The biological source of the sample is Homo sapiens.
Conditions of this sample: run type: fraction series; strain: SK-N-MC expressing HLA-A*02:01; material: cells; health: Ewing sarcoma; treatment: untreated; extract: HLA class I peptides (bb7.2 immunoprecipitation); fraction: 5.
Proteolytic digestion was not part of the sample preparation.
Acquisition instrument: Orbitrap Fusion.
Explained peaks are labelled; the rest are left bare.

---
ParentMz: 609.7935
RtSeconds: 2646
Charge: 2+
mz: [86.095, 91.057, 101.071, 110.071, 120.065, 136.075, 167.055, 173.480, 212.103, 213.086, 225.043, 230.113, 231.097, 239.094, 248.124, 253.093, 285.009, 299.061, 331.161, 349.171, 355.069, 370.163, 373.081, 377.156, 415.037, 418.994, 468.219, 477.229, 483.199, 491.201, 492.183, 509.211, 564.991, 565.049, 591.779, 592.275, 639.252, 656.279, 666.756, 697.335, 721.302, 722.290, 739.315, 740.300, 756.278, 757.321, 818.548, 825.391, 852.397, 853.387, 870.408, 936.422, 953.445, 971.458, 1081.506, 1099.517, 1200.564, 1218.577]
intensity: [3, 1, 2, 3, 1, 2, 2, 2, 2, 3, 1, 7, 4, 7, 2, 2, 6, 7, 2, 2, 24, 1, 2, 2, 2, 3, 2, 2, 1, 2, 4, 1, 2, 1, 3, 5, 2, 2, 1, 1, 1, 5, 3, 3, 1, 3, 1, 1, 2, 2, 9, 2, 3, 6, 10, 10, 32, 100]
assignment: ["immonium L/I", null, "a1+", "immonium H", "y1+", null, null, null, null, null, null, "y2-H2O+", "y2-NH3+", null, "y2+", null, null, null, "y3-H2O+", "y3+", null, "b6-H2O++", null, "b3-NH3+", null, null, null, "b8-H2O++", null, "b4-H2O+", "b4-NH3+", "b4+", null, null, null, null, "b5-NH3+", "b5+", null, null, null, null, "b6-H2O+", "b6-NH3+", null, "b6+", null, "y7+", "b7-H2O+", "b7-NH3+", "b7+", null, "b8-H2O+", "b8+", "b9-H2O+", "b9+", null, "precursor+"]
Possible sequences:
1) QQHDFTLTQT (prob. 0.99)
Modified residues: none | Monoisotopic mass: 1217.5677 Da | Explained intensity: 61% | Source protein: DNA-dependent protein kinase catalytic subunit (PRKDC, P78527) | Location: 2640-2649 | Organism: Homo sapiens | Precursor neutral mass: 1217.572 Da | Order not fixed by the main ion series: Q1-H3